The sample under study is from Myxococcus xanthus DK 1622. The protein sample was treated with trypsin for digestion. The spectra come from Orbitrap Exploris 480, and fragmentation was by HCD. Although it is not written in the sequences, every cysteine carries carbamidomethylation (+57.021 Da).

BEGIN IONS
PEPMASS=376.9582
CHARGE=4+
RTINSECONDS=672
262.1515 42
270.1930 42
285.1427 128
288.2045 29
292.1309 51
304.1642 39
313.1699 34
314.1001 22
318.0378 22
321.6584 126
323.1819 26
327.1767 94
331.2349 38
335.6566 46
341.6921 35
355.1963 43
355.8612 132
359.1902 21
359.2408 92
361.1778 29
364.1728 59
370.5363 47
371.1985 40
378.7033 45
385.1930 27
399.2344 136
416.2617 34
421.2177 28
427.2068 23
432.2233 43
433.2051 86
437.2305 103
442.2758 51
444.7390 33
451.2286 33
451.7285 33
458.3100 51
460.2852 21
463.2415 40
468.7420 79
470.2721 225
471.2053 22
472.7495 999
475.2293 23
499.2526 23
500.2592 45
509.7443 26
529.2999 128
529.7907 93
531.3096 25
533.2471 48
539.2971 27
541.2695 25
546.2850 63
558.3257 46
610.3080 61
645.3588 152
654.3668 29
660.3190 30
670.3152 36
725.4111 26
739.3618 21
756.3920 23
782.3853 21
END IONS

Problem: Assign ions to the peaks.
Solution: [(270.1930, "b2"), (323.1819, "y6^2+"), (378.7033, "y7-NH3^2+"), (399.2344, "b3"), (442.2758, "a4"), (468.7420, "y8^2+"), (470.2721, "b4"), (558.3257, "y5"), (645.3588, "y6"), (756.3920, "y7-NH3")]

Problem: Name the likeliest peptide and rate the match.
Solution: RIEAVYQSPDKAK (99%)